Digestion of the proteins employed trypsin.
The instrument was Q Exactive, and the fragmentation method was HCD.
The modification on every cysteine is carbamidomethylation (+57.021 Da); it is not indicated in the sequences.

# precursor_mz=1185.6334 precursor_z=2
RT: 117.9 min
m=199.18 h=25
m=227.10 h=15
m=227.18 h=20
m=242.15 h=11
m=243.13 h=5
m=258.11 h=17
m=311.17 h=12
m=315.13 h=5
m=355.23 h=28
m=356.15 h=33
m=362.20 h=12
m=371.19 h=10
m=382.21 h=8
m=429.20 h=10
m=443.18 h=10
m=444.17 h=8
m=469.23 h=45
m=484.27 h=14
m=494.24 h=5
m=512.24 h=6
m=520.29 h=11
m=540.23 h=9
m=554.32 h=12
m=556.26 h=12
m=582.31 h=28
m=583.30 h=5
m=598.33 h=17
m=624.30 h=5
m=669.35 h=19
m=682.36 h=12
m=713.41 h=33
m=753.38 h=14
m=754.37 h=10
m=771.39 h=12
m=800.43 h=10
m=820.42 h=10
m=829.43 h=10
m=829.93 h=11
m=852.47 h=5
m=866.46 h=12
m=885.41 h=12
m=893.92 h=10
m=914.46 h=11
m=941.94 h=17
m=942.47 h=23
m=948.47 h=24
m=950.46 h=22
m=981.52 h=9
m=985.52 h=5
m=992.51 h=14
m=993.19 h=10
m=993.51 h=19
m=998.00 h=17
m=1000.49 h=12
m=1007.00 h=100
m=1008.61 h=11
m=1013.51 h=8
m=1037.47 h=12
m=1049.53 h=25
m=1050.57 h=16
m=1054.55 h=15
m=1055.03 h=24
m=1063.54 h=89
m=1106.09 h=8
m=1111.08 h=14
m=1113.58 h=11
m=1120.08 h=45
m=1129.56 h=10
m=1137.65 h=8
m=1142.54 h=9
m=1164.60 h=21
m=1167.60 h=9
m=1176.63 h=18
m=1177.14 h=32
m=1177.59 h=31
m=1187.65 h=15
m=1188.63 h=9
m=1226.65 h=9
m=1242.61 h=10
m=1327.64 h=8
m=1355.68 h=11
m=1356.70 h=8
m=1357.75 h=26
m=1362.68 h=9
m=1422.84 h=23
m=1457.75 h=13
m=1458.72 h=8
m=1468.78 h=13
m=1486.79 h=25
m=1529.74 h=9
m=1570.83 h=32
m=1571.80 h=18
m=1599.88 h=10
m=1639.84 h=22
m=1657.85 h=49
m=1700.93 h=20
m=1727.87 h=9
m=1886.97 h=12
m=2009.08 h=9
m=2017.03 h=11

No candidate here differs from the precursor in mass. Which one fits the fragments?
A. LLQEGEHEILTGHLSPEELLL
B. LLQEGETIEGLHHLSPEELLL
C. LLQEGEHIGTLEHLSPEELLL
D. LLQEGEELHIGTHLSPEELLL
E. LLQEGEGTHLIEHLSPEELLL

B, peptide LLQEGETIEGLHHLSPEELLL. Matching b and y ions: 17 for A, 22 for B, 16 for C, 17 for D and 16 for E.

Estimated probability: 99%
Peak assignments: 713.41 is y6, 800.43 is y7 +S, 1050.57 is y9 +HL, 1187.65 is y10 +H, 1357.75 is y12 +GL, 1486.79 is y13 +E, 1599.88 is y14 +I, 1700.93 is y15 +T, 1886.97 is y17 +GE, 227.18 is b2 +LL, 355.23 is b3 +Q, 484.27 is b4 +E, 771.39 is b7 +GET, 1013.51 is b9 +IE, 1457.75 is b13, 1570.83 is b14 +L, 1657.85 is b15 +S, 829.43 is b15++, 942.47 is b17++ +PE, 1007.00 is b18++ +E, 1063.54 is b19++ +L, 1120.08 is b20++ +L, 598.33 is y5-H2O, 1468.78 is y13-H2O, 753.38 is b7-H2O, 754.37 is b7-NH3, 866.46 is b8-H2O, 1639.84 is b15-H2O, 820.42 is b15-H2O++, 998.00 is b18-H2O++, 1054.55 is b19-H2O++, 1055.03 is b19-NH3++, 1111.08 is b20-H2O++, 199.18 is a2, 985.52 is a9, 1176.63 is precursor-H2O++, 227.10 is PE internal, 242.15 is LQ internal, 243.13 is IE internal, 258.11 is QE internal, 315.13 is QEG internal, 356.15 is PEE internal, 371.19 is LQE internal, 443.18 is SPEE internal, 444.17 is QEGE internal, 469.23 is PEEL internal, 582.31 is PEELL internal, 829.93 is b15++ isotope